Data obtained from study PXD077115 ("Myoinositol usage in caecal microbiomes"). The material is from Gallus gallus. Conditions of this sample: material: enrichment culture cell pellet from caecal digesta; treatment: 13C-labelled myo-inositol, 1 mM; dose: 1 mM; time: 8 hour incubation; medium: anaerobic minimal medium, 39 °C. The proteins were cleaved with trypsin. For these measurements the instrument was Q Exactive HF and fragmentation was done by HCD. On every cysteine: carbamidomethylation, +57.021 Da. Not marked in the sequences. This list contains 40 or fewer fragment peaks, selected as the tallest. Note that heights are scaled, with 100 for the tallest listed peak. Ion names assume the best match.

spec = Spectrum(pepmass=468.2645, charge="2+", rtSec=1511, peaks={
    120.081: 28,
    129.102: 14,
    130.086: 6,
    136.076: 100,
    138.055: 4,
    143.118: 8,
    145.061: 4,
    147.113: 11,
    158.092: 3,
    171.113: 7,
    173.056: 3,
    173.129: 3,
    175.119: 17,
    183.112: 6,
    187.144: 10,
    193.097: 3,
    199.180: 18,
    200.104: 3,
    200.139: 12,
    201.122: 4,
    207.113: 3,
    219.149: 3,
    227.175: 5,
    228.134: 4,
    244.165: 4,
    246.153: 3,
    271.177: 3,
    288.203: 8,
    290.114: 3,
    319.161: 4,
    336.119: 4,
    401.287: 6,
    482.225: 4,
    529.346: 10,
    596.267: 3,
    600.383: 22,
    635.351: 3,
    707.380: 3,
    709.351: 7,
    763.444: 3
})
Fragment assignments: {"129.102": "y1-18", "130.086": "y1-17", "136.076": "imm(Y)", "145.061": "internal GD-28", "147.113": "y1", "173.056": "internal GD", "199.180": "a2", "200.139": "internal LN-28", "227.175": "b2", "228.134": "internal LN", "319.161": "y3", "336.119": "internal YGD", "482.225": "y4", "596.267": "y5", "709.351": "y6"}
Match: LLLNYGDK
Reliability: confident
PTMs: none; Elemental formula: C43H70N10O13; Error: +2.2 ppm; Bond coverage: 5 of 7; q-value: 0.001; From protein: Acetyl-coenzyme A synthetase (ACSS1A, F1NLR1); Order not fixed by the main ion series: G6-D7